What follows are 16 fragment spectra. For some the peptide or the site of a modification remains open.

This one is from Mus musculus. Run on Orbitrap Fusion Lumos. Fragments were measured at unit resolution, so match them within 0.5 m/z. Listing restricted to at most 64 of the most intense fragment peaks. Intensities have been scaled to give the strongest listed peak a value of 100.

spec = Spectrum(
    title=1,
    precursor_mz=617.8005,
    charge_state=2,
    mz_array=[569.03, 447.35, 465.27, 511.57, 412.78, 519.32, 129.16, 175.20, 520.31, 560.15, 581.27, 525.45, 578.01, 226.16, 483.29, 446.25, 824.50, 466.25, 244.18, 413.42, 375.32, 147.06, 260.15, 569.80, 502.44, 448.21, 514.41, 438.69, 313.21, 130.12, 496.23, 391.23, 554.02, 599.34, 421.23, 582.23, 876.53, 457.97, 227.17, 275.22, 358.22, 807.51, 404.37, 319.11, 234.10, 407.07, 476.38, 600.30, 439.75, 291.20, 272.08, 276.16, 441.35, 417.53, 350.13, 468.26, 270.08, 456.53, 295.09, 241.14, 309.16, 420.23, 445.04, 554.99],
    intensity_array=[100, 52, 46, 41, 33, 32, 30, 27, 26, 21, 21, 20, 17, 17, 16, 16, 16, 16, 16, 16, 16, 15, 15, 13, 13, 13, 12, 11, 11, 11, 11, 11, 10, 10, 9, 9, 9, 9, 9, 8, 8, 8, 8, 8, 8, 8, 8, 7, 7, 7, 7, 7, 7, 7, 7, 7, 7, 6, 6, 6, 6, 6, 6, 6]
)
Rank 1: KPKGS(+79.97)GSPGSPR - possible; else KPKGSGS(+79.97)PGSPR - unlikely; else KPKGSGSPGS(+79.97)PR - unlikely
Taxon: Mus musculus
Peak assignments (best match):
y1+	175.20
b2+	226.16
y2+	272.08
y8++	412.78
y9++	441.35
y10-H3PO4++	456.53
y5-NH3+ or y10-H2O++	496.23
y11++	554.02
b5-H2O+	560.15
parent-H3PO4++	569.03
y8+	824.50
b9+	876.53

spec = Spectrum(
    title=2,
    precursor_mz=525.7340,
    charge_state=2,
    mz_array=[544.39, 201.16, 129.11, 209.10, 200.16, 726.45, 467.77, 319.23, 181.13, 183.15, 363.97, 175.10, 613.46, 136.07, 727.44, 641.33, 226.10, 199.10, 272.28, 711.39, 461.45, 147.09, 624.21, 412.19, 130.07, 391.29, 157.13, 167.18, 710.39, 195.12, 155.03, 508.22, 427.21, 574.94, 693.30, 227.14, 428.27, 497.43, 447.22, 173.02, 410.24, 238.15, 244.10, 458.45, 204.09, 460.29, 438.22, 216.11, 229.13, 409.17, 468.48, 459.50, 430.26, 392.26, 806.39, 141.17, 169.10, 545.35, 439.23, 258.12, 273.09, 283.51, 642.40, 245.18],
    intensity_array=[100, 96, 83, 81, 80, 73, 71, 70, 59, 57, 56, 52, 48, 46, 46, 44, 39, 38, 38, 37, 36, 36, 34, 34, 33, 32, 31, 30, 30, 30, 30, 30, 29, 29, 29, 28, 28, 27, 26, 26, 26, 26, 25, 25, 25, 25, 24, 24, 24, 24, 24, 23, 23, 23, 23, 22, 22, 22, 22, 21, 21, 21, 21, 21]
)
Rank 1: EPLS(+79.97)PQGSR - confident
Modified residues: phosphorylation on S4; Molecular formula: C40H68N13O18P; Precursor mass error: -0.8 ppm; Intensity explained: 30%; Taxon: Mus musculus
Peak assignments:
y1-H2O+	157.13
y1+	175.10
a2+	199.10
b2-H2O+	209.10
y3+	319.23
b4-H3PO4+	409.17
y4-NH3+	430.26
y4+	447.22
y8++	461.45
y5+	544.39
y5+ isotope	545.35
y6-H3PO4+	613.46
y6-H2O+	693.30
y6+	711.39
y7-H3PO4+	726.45
y7-H2O+	806.39

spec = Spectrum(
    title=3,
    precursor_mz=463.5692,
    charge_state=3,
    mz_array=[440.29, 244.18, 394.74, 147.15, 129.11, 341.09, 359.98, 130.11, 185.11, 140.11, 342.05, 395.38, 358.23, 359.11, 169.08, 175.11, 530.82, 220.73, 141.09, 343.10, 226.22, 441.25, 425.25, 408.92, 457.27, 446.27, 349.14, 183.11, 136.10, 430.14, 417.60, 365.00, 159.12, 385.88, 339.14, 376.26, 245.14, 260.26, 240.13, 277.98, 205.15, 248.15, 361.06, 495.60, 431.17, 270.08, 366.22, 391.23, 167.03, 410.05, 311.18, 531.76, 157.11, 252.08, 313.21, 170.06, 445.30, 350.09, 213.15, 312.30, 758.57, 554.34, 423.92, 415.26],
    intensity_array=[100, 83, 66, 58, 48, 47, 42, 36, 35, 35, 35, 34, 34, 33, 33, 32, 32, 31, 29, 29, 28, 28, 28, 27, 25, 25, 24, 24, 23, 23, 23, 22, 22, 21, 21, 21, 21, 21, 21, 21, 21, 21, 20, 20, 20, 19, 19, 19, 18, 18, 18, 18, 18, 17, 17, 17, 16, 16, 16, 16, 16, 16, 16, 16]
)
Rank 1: ETARPLS(+79.97)PVNPK - confident
Modified residues: phosphorylation on S7; Molecular formula: C57H98N17O21P; Precursor mass error: -0.2 ppm; Intensity explained: 17%
Peak assignments:
y1-H2O+	129.11
y1+	147.15
b2-H2O+	213.15
y2-H2O+	226.22
y2+	244.18
y3+	358.23
y4+	457.27
y5+	554.34

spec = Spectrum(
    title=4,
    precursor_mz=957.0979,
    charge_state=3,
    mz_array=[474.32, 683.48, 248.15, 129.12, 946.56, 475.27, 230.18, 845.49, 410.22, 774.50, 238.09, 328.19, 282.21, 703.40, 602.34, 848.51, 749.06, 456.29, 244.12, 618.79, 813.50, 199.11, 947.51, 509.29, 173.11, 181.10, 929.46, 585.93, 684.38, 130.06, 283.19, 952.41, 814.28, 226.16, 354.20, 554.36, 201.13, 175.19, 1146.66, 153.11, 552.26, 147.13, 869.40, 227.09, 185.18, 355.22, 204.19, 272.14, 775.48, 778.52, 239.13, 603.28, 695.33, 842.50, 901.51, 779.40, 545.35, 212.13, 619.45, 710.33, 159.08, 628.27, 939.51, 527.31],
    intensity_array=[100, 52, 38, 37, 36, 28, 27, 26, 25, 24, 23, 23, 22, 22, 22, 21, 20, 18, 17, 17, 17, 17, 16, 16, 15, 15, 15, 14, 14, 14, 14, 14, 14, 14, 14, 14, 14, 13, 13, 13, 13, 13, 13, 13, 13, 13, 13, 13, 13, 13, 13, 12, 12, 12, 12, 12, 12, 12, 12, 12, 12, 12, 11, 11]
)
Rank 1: T(+79.97)PTGNVWMTHEEMESLTAATKPETK - possible; else TPT(+79.97)GNVWMTHEEMESLTAATKPETK - unlikely; else TPTGNVWMT(+79.97)HEEMESLTAATKPETK - unlikely
Taxon: Mus musculus
Peak assignments (best match):
y1-H2O+	129.12
y1+	147.13
imm(W)	159.08
b2-H3PO4+	181.10
y2-H2O+	230.18
y2+	248.15
b3-H3PO4+	282.21
y4-H2O+	456.29
y4+	474.32
y4+ isotope	475.27
b6-H3PO4+	552.26
b10-H3PO4++	554.36
y5+	602.34
b11-H3PO4++	618.79
b12-H3PO4++	683.48
y6+	703.40
b13-H3PO4++	749.06
y7+	774.50
y7+ isotope	775.48
b14-H3PO4++	813.50
y8+	845.49
b8-H3PO4+	869.40
y16++	901.51
y9-NH3+	929.46
y9+	946.56
y9+ isotope	947.51
y11+	1146.66

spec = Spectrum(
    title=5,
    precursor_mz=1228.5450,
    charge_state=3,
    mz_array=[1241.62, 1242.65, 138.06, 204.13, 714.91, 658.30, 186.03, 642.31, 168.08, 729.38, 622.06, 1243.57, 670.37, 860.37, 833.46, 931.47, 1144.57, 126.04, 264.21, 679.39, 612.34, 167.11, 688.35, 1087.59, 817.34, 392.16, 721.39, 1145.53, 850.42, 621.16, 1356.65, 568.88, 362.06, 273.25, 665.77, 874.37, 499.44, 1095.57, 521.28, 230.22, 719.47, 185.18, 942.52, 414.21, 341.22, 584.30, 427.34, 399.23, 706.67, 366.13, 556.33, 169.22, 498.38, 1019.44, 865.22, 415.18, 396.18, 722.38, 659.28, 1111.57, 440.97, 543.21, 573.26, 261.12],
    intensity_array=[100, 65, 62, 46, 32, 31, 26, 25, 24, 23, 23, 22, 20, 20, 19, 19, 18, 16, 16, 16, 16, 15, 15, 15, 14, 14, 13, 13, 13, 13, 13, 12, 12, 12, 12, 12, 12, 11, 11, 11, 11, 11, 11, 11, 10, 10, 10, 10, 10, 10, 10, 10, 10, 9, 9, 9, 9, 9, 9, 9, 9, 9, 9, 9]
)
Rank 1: none found

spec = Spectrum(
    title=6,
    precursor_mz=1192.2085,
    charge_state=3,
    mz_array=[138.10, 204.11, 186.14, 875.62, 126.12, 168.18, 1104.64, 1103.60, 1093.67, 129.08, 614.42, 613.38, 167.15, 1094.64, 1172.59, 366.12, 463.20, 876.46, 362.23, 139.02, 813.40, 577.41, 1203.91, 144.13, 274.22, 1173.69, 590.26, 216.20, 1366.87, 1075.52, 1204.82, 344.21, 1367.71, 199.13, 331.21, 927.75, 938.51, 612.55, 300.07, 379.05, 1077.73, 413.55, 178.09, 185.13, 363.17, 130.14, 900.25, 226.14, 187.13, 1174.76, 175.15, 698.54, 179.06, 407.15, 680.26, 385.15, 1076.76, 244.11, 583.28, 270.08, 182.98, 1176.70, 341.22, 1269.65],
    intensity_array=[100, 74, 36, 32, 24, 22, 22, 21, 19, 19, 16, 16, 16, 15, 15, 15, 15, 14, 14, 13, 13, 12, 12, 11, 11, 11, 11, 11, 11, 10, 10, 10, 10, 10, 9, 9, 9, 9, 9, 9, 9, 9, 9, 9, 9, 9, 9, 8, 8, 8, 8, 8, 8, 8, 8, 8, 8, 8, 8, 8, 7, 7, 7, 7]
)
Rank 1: no peptide assigned

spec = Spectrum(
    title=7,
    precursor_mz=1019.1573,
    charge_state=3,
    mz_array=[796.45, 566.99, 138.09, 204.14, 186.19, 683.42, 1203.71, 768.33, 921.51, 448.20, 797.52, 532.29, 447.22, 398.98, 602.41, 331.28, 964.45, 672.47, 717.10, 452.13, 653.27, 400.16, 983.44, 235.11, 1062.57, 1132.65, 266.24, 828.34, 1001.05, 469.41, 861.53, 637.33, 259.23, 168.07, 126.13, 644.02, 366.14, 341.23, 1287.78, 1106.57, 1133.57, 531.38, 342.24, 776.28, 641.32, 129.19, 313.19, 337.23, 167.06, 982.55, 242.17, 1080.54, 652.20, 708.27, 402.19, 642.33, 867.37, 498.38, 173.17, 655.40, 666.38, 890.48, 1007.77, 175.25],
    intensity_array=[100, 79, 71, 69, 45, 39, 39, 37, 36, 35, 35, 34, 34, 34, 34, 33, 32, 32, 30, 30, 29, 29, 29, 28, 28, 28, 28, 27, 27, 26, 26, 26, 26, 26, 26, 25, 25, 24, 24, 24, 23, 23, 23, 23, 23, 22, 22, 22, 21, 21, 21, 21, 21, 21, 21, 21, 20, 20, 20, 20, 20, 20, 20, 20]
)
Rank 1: no peptide assigned

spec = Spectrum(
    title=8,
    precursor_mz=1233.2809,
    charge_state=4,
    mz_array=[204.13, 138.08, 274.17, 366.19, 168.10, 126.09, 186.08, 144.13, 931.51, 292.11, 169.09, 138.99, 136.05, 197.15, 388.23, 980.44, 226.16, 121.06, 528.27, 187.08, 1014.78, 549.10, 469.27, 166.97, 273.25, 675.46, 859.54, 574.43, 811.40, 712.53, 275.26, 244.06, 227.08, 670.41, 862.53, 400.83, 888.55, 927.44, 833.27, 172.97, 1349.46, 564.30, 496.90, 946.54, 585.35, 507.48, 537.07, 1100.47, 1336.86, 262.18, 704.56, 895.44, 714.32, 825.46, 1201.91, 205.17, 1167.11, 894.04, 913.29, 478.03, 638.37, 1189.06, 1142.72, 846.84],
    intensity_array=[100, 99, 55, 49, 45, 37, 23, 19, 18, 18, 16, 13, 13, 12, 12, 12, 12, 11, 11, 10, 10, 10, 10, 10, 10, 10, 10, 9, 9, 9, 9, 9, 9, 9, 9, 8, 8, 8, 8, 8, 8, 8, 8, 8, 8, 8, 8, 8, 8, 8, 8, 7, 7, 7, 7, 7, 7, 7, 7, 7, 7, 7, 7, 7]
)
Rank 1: unknown

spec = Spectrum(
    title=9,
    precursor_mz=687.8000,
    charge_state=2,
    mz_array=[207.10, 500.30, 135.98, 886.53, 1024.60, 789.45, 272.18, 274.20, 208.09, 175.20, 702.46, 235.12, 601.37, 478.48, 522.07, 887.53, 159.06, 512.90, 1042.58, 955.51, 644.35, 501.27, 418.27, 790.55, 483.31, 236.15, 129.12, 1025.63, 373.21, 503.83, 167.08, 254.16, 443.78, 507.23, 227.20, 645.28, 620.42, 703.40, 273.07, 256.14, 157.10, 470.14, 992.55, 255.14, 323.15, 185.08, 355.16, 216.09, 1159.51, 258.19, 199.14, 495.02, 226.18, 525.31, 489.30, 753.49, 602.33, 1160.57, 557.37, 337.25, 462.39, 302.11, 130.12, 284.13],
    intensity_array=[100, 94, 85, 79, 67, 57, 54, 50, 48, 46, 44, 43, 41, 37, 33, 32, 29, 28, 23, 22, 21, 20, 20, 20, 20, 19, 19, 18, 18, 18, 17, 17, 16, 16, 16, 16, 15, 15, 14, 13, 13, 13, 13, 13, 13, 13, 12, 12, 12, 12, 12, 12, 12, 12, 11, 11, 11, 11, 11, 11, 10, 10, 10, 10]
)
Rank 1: AYSS(+79.97)PSTTPEVR - probable; else AYS(+79.97)SPSTTPEVR - unlikely
Modified residues: phosphorylation on S4; Molecular formula: C55H88N15O24P; Precursor mass error: -0.7 ppm; Intensity explained: 56%; Taxon: Mus musculus
Peak assignments (best match):
imm(Y)	135.98
y1-H2O+	157.10
y1+	175.20
a2+	207.10
b2+	235.12
y2-H2O+	256.14
y2+	274.20
y8++	443.78
y9-H3PO4++	478.48
y4-NH3+	483.31
b4+	489.30
y4+	500.30
y4+ isotope	501.27
y10-H3PO4++	522.07
y5+	601.37
y5+ isotope	602.33
y6+	702.46
y6+ isotope	703.40
y7+	789.45
y7+ isotope	790.55
y8+	886.53
y8+ isotope	887.53
y9-H3PO4+	955.51
y10-H3PO4+	1042.58

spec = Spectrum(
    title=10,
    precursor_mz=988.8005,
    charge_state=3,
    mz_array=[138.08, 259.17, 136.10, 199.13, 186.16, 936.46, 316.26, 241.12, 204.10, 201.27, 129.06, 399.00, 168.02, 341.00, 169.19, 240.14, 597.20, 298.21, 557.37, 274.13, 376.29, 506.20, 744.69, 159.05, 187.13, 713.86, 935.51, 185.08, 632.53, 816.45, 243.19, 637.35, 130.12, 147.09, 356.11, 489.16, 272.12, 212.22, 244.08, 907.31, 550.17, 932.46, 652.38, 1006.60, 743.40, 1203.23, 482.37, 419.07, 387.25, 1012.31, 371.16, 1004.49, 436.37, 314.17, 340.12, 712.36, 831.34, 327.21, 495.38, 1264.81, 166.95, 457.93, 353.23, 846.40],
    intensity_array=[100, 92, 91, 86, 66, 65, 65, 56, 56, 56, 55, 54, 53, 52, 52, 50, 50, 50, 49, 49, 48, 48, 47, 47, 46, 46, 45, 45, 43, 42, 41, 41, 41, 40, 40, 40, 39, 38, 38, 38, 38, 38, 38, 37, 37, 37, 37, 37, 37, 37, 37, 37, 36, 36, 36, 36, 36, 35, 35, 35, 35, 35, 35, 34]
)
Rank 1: no confident match

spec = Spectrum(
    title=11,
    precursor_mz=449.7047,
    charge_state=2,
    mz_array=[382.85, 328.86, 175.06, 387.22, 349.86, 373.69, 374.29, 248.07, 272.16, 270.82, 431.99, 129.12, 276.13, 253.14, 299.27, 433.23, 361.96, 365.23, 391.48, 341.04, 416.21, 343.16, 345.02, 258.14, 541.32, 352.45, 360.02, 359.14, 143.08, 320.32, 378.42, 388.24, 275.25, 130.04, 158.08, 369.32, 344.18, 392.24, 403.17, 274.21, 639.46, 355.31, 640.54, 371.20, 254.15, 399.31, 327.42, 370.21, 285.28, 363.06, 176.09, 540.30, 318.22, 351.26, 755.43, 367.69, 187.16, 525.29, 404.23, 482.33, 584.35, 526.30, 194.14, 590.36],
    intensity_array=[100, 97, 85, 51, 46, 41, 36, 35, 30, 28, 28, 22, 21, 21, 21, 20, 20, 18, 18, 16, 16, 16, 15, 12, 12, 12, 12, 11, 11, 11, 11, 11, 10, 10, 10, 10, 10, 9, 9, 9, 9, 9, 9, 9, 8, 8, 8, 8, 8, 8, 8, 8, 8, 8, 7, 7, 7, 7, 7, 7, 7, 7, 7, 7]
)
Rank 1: ATSVS(+79.97)PTR - confident
Modified residues: phosphorylation on S5; Molecular formula: C33H60N11O16P; Precursor mass error: -1.0 ppm; Intensity explained: 18%
Peak assignments:
y1-NH3+	158.08
y1+	175.06
y2-H2O+	258.14
y4++	270.82
y2+	276.13
y5++	320.32
b4+	359.14
b6-H3PO4+	525.29
y4+	540.30
y5-H3PO4+	541.32

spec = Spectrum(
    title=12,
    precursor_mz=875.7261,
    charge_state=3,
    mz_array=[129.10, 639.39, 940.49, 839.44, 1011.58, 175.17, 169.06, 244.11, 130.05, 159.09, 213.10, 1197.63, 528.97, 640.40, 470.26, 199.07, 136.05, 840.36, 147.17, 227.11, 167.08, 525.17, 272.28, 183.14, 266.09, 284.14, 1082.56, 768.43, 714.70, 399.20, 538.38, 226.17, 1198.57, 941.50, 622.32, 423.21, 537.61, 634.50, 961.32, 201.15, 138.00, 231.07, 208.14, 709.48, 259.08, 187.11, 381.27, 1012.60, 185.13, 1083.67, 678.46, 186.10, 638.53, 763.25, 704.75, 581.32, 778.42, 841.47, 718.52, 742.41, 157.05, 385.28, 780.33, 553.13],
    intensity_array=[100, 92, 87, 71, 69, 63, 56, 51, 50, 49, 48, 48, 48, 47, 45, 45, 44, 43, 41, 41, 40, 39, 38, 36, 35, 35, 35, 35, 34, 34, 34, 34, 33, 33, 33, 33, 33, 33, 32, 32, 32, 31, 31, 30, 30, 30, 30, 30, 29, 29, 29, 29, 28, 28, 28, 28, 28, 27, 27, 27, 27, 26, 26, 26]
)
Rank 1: ETAAAHQASSS(+79.97)PPIDAATAEPYGFR - possible; else ETAAAHQASS(+79.97)SPPIDAATAEPYGFR - unlikely; else ETAAAHQAS(+79.97)SSPPIDAATAEPYGFR - unlikely
Taxon: Mus musculus
Peak assignments (best match):
imm(Y)	136.05
y1+	175.17
b2-H2O+	213.10
b2+	231.07
b3-H2O+	284.14
b6+	581.32
y5+	639.39
y5+ isotope	640.40
y13++	704.75
b7+	709.48
y6+	768.43
b8+	780.33
y7+	839.44
y7+ isotope	840.36
y8+	940.49
y8+ isotope	941.50
y9+	1011.58
y9+ isotope	1012.60
y10+	1082.56
y10+ isotope	1083.67
y11+	1197.63
y11+ isotope	1198.57

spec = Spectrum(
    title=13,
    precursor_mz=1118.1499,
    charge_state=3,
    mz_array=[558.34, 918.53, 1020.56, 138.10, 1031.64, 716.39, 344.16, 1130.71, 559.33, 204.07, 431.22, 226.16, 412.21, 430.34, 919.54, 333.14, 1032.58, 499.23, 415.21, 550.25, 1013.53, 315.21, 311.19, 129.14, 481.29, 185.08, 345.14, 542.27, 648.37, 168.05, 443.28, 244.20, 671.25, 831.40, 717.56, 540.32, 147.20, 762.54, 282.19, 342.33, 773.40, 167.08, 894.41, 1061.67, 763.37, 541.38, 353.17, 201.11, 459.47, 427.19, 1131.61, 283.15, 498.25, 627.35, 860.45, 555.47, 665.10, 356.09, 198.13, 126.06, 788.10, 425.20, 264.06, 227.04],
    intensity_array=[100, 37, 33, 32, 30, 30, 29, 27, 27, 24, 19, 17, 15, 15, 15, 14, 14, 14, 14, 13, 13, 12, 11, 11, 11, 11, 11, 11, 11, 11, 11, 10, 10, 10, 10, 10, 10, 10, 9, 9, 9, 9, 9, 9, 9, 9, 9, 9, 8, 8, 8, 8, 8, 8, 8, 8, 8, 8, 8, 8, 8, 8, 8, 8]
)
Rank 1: unknown

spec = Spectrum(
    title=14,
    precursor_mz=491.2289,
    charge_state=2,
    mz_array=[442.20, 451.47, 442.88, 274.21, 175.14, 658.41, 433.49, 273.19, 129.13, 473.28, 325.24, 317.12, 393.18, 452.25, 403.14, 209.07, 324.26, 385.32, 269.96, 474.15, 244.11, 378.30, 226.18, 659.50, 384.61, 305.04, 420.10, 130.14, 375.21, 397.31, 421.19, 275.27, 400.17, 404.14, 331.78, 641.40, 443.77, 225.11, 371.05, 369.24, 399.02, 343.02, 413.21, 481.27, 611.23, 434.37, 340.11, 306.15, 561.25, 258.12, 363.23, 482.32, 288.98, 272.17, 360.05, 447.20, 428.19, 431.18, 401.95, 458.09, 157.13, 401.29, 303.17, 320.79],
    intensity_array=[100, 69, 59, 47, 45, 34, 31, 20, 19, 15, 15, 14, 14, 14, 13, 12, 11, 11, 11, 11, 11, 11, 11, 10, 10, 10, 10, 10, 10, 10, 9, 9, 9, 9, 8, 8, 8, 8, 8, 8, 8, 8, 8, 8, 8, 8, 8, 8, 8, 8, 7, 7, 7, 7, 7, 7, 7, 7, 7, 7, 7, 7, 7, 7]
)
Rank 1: RS(+79.97)PASIDR - likely
Peak assignments:
a1+	129.13
y1-H2O+	157.13
y1+	175.14
b2-H3PO4+	226.18
y2-NH3+	273.19
b2+	324.26
a3+	393.18
y3+ or b3-H2O+	403.14
y7++	413.21
parent-H3PO4++	442.20
y4-NH3+	473.28
b5-H3PO4+	481.27
y6-NH3+	641.40
y6+	658.41
y6+ isotope	659.50

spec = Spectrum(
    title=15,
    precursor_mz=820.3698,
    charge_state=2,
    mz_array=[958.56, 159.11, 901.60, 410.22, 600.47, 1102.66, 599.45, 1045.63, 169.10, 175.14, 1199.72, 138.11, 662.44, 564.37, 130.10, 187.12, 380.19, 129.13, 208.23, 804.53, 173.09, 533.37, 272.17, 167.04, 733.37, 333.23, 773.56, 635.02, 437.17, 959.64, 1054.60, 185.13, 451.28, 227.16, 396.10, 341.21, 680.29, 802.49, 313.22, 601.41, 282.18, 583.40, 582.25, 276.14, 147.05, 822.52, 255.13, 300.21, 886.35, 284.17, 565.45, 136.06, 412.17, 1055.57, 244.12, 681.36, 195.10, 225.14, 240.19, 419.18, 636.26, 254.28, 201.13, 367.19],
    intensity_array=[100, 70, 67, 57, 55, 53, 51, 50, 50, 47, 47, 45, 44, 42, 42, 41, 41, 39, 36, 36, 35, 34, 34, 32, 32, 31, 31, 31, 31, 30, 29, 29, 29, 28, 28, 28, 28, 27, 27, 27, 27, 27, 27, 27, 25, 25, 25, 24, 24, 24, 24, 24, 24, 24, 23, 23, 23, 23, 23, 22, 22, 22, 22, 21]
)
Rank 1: SVSS(+79.97)PGSGPAAESLGTR - likely; else SVS(+79.97)SPGSGPAAESLGTR - unlikely
Taxon: Mus musculus
Peak assignments (best match):
a2+	159.11
b2-H2O+	169.10
y1+	175.14
b2+	187.12
y2+	276.14
y3+	333.23
y9++	451.28
y5+	533.37
y13++	600.47
y14-H3PO4++	635.02
y6+	662.44
y7+	733.37
y8+	804.53
y9+	901.60
y10+	958.56
y10+ isotope	959.64
y11+	1045.63
y12+	1102.66
y13+	1199.72

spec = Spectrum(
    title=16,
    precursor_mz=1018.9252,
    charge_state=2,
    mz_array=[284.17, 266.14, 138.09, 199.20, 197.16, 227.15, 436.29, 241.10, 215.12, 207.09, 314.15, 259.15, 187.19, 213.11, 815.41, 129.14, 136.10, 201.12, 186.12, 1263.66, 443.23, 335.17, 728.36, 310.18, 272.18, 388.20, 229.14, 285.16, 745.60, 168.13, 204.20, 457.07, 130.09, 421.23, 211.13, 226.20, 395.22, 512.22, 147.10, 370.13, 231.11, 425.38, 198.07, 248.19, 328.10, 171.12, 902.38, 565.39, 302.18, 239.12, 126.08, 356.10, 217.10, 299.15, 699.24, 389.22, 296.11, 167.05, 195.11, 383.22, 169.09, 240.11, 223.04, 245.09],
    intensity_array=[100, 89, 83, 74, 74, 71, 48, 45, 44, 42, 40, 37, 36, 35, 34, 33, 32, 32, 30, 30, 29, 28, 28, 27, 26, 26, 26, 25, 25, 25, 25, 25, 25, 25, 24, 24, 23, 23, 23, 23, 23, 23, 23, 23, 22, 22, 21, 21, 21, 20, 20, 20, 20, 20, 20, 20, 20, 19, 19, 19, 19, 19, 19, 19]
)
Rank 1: no peptide assigned